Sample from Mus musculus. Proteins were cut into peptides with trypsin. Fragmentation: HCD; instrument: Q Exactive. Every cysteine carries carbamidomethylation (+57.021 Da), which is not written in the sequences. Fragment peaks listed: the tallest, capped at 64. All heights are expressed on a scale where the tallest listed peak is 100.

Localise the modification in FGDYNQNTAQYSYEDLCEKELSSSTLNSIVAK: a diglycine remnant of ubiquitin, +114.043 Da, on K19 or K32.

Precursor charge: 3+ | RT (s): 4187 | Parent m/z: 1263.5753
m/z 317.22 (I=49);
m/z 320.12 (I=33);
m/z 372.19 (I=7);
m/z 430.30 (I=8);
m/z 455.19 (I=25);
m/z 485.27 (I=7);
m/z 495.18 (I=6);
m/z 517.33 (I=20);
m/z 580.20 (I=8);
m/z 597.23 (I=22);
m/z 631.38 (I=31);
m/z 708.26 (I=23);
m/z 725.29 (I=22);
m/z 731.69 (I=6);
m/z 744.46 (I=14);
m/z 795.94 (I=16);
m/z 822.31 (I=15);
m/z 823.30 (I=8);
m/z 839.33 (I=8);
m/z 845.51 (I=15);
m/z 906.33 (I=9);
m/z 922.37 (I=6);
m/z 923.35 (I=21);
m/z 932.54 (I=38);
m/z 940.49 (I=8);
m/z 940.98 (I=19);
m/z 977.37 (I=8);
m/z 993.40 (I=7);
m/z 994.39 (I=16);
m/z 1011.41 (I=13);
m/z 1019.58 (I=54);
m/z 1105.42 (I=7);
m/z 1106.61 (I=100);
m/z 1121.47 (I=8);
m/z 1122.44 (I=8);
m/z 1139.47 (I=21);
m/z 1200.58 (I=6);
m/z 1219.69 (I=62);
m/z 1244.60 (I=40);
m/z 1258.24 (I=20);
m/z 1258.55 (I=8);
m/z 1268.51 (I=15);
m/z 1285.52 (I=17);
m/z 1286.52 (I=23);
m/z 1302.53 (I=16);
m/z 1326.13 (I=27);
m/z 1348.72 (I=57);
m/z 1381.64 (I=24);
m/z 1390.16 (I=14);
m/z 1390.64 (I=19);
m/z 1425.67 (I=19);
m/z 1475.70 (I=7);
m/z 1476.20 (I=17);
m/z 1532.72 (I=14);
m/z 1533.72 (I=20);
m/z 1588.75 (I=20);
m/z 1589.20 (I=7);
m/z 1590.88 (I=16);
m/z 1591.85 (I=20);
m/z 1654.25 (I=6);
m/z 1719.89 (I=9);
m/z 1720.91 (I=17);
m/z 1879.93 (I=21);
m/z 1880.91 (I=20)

Ion(s) y11 at 1106.61, y12 at 1219.69 and y13 at 1348.72: match for K19, no match for K32. The modification sits at K19, so the peptide is FGDYNQNTAQYSYEDLCEK(gg)ELSSSTLNSIVAK.

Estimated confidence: 99%
Labelled peaks:
m/z 317.22: y3
m/z 430.30: y4
m/z 517.33: y5
m/z 631.38: y6
m/z 744.46: y7
m/z 845.51: y8
m/z 932.54: y9
m/z 1019.58: y10
m/z 1106.61: y11
m/z 1219.69: y12
m/z 1348.72: y13
m/z 1590.88: y14
m/z 795.94: y14^2
m/z 1719.89: y15
m/z 1879.93: y16
m/z 940.49: y16^2
m/z 1200.58: y20^2
m/z 1475.70: y25^2
m/z 1532.72: y26^2
m/z 320.12: b3
m/z 597.23: b5
m/z 725.29: b6
m/z 839.33: b7
m/z 1011.41: b9
m/z 1139.47: b10
m/z 1302.53: b11
m/z 1285.52: b20^2
m/z 580.20: b5-17
m/z 708.26: b6-17
m/z 822.31: b7-17
m/z 922.37: b8-18
m/z 923.35: b8-17
m/z 993.40: b9-18
m/z 994.39: b9-17
m/z 1121.47: b10-18
m/z 1122.44: b10-17
m/z 372.19: internal EK(gg)
m/z 485.27: internal K(gg)EL
m/z 1476.20: y25^2 isotope